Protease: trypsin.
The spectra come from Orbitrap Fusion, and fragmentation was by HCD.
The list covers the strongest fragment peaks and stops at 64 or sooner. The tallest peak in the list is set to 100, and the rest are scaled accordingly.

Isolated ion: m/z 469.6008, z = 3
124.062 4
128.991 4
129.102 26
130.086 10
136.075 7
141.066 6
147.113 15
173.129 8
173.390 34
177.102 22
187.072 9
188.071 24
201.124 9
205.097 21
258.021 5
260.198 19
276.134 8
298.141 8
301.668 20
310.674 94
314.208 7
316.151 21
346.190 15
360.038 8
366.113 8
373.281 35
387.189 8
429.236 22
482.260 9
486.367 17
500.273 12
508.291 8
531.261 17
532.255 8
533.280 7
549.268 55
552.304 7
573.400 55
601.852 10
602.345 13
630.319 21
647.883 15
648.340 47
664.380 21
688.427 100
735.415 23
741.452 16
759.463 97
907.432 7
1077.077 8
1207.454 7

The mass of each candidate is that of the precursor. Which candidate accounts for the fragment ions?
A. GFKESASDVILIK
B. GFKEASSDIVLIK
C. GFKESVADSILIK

Option: C; peptide: GFKESVADSILIK.

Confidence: 99%
Labelled peaks: 129.10 is y(1)-H2O, 130.09 is y(1)-NH3, 147.11 is y(1), 173.13 is internal-SI-CO, 177.10 is a(2), 187.07 is internal-AD, 201.12 is internal-SI, 205.10 is b(2), 260.20 is y(2), 298.14 is internal-ESV-H2O, 314.21 is internal-SIL, 316.15 is internal-ESV, 373.28 is y(3), 387.19 is internal-ESVA, 429.24 is internal-DSIL, 486.37 is y(4), 531.26 is b(5)-H2O, 549.27 is b(5), 573.40 is y(5), 601.85 is y(11)(2+), 630.32 is b(6)-H2O, 648.34 is b(6), 688.43 is y(6), 741.45 is y(7)-H2O, 759.46 is y(7)